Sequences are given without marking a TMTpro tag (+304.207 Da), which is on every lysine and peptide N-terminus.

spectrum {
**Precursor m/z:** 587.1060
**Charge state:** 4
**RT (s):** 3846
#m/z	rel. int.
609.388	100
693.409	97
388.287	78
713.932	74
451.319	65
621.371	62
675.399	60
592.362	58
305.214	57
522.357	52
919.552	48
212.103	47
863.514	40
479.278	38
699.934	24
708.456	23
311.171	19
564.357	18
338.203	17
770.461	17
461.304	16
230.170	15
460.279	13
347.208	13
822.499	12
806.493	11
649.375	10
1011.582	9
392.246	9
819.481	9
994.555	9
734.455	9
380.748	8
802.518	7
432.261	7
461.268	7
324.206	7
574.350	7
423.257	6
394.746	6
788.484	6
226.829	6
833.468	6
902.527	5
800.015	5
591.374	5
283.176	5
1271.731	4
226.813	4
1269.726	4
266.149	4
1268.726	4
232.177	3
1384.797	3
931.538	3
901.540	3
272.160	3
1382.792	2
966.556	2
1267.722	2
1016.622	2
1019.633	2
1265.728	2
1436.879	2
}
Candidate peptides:
1. SSLTIGMKPNVSAK, probability 99%
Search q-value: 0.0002
Precursor neutral mass: 2344.395 Da
Annotation: 451.319: y1, 522.357: y2, 609.388: y3, 708.456: y4, 822.499: y5, 919.552: y6, 460.279: y6^2+, 770.461: y9^2+, 392.246: b1, 479.278: b2, 592.362: b3, 693.409: b4, 806.493: b5, 863.514: b6, 994.555: b7, 713.932: b8^2+, 819.481: b10^2+, 591.374: y3-H2O, 901.540: y6-H2O, 902.527: y6-NH3, 461.268: b2-H2O, 574.350: b3-H2O, 675.399: b4-H2O, 788.484: b5-H2O, 966.556: a7, 212.103: PN internal, 272.160: TIG internal, 311.171: PNV internal, 621.371: GMK internal, 734.455: IGMK internal, 305.214: tag ion

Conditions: Origin (species): Bdellovibrio bacteriovorus HD100. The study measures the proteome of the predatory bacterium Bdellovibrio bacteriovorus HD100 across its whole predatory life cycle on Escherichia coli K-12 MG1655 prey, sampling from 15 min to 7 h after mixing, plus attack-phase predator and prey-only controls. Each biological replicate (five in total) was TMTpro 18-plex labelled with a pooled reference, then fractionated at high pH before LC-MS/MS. Sample details: strain: HD100 and K-12 MG1655; material: cell pellet; genotype: wild type; medium: Ca/HEPES buffer. The peptides come from proteins digested with trypsin. Data acquired on Orbitrap Fusion Lumos.